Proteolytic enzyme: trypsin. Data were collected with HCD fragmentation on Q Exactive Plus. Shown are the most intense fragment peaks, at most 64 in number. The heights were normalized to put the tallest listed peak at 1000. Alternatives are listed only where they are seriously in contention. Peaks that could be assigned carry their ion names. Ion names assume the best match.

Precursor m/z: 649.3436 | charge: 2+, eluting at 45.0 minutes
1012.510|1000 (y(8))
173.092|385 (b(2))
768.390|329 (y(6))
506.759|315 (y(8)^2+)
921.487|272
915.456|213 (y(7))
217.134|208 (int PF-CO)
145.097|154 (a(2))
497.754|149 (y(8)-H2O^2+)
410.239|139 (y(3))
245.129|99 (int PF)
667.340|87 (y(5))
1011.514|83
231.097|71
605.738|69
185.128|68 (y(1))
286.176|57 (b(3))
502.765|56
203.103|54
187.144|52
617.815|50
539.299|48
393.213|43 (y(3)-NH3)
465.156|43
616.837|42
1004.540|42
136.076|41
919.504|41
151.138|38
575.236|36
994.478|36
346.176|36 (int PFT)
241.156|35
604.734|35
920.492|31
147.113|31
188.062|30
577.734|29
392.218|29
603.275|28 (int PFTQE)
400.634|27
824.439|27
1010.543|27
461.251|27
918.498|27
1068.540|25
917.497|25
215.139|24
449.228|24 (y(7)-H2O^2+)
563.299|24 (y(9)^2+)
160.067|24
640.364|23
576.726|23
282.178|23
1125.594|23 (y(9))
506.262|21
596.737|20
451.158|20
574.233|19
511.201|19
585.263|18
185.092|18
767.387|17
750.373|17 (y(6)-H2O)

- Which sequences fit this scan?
  TAIPFTQEPQR[+10.0083] (confidence 99%)

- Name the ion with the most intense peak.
  Peak m/z 1012.510 -> y(8): the last 8 residues (PFTQEPQR), charge 1+.

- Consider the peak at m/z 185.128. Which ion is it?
  It is y(1) at m/z 185.128: the last residue (R), charge 1+.

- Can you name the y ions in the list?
  y1, y3, y5, y6, y7, y8 and y9.